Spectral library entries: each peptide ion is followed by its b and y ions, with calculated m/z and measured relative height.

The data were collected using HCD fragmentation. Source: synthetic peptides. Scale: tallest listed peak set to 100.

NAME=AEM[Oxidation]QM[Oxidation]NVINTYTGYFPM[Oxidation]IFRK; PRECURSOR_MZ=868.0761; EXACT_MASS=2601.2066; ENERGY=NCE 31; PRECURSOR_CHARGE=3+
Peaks
(807.455 100) [y6] (404.231 51) [y6^2]
(1275.655 45) [y10] (1174.608 45) [y9]
(954.523 39) [y7] (201.087 34) [b2]
(348.122 29) [b3] (1201.571 24) [y19^2]
(883.950 21) [y14^2] (827.408 21) [y13^2]
(147.113 18) [y1] (477.765 18) [y7^2]
(836.328 17) [b7] (949.412 17) [b8]
(450.282 16) [y3] (638.331 16) [y10^2]
(990.506 14) [y16^2] (1117.586 13) [y8]
(587.807 12) [y9^2] (770.387 11) [y12^2]
(710.402 10) [y5] (1064.024 9) [y17^2]
(1653.809 9) [y13] (623.216 9) [b5]
(737.259 9) [b6] (476.181 8) [b4]
(1438.719 8) [y11] (563.366 7) [y4]
(303.214 6) [y2]

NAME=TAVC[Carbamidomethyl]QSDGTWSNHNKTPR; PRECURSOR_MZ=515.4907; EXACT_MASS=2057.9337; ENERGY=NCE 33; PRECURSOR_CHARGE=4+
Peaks
(570.289 100) [y9^2] (477.249 74) [y8^2]
(649.323 66) [y11^2] (173.092 49) [b2]
(750.353 41) [y13^2] (706.837 32) [y12^2]
(272.172 26) [y2] (620.813 20) [y10^2]
(175.119 17) [y1] (433.733 17) [y7^2]
(615.357 15) [y5] (432.191 14) [b4]
(373.219 14) [y3] (953.491 13) [y8]
(376.712 12) [y6^2] (596.597 11) [b16^3]
(596.601 11) [y15^3] (752.416 8) [y6]
(433.218 8) [y11^3] (560.250 7) [b5]
(414.211 7) [y10^3] (380.528 6) [y9^3]

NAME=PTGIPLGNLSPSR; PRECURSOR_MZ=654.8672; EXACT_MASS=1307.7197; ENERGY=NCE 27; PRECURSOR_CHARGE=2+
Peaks
(940.521 100) [y9] (369.213 31) [b4]
(256.129 18) [b3] (470.764 11) [y9^2]
(1110.627 7) [y11] (199.108 5) [b2]
(730.384 5) [y7] (1211.674 3) [y12]
(446.236 2) [y4] (843.468 2) [y8]
(359.204 2) [y3] (466.266 1) [b5]
(559.320 1) [y5] (527.306 1) [y10^2]
(579.350 1) [b6] (673.363 1) [y6]
(1053.605 1) [y10] (863.499 1) [b9]
(950.531 1) [b10] (606.341 1) [y12^2]
(175.119 1) [y1] (555.817 1) [y11^2]
(750.414 1) [b8]

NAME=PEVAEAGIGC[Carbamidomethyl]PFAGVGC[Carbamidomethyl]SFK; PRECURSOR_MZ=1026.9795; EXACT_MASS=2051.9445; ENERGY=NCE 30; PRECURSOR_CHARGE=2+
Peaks
(227.103 100) [b2] (326.171 89) [b3]
(1069.514 78) [y10] (1286.566 76) [y12]
(598.265 62) [y5] (754.355 48) [y7]
(397.208 42) [b4] (1456.671 41) [y14]
(526.251 38) [b5] (654.309 36) [b7]
(825.392 30) [y8] (1527.708 28) [y15]
(597.288 25) [b6] (1229.544 18) [y11]
(767.393 15) [b8] (697.334 14) [y6]
(1399.650 12) [y13] (381.213 11) [y3]
(1656.751 8) [y16] (984.445 8) [b10]
(1727.788 7) [y17] (294.181 6) [y2]
(147.113 6) [y1] (972.461 6) [y9]
(824.415 4) [b9] (1299.604 3) [b13]
(1455.694 3) [b15] (1826.856 3) [y18]
(535.260 2) [y10^2]

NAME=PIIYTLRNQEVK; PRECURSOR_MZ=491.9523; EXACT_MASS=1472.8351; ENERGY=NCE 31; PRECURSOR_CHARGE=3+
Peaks
(632.356 100) [y10^2] (688.898 39) [y11^2]
(575.814 32) [y9^2] (211.144 30) [b2]
(147.113 19) [y1] (246.181 17) [y2]
(494.283 6) [y8^2] (324.228 5) [b3]
(614.838 5) [b10^2] (987.558 5) [y8]
(1150.621 4) [y9] (617.325 4) [y5]
(550.317 2) [b9^2] (773.426 2) [y6]
(886.510 1) [y7] (487.292 1) [b4]

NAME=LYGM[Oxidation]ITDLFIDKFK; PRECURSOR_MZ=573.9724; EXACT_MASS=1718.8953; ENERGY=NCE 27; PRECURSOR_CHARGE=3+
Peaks
(722.381 100) [y12^2] (803.913 50) [y13^2]
(650.387 16) [y5] (797.456 15) [y6]
(277.155 13) [b2] (537.303 10) [y4]
(810.370 10) [b7] (1126.614 9) [y9]
(620.353 8) [y10^2] (1025.567 6) [y8]
(693.871 6) [y11^2] (910.540 6) [y7]
(422.276 5) [y3] (399.231 5) [y6^2]
(455.773 5) [y7^2] (1239.698 4) [y10]
(481.212 4) [b4] (563.811 4) [y9^2]
(923.454 4) [b8] (294.181 4) [y2]
(334.176 3) [b3] (713.868 3) [b12^2]
(325.697 2) [y5^2] (594.296 2) [b5]
(147.113 2) [y1] (1070.523 1) [b9]
(211.642 1) [y3^2] (513.287 1) [y8^2]

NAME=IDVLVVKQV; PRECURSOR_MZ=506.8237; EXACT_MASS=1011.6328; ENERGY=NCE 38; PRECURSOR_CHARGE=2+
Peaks
(229.118 100) [b2] (328.187 71) [b3]
(374.240 48) [y3] (246.145 24) [y2]
(473.308 17) [y4] (572.377 9) [y5]
(441.271 7) [b4] (685.461 6) [y6]
(118.086 4) [y1] (540.339 3) [b5]
(784.529 2) [y7] (899.556 1) [y8]
(767.503 1) [b7] (895.561 1) [b8]

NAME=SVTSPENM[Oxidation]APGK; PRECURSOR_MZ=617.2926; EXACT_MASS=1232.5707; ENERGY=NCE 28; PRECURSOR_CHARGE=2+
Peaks
(430.203 100) [y8^2] (859.398 81) [y8]
(1047.478 44) [y10] (187.108 42) [b2]
(946.430 39) [y9] (524.242 28) [y10^2]
(301.187 25) [y3] (473.719 22) [y9^2]
(288.155 19) [b3] (147.113 16) [y1]
(633.302 12) [y6] (375.187 7) [b4]
(204.134 6) [y2]

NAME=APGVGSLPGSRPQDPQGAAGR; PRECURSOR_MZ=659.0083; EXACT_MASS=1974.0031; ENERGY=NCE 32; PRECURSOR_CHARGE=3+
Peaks
(697.350 100) [y14^2] (825.919 86) [y17^2]
(656.347 73) [y7] (903.964 60) [y19^2]
(648.824 51) [y13^2] (226.119 33) [b3]
(169.097 27) [b2] (175.119 21) [y1]
(797.408 15) [y16^2] (325.187 15) [b4]
(753.892 15) [y15^2] (559.295 15) [y6]
(875.453 13) [y18^2] (996.486 8) [y10]
(1152.587 7) [y11] (382.208 5) [b5]
(582.325 4) [b7] (823.431 4) [b10]
(431.236 2) [y5]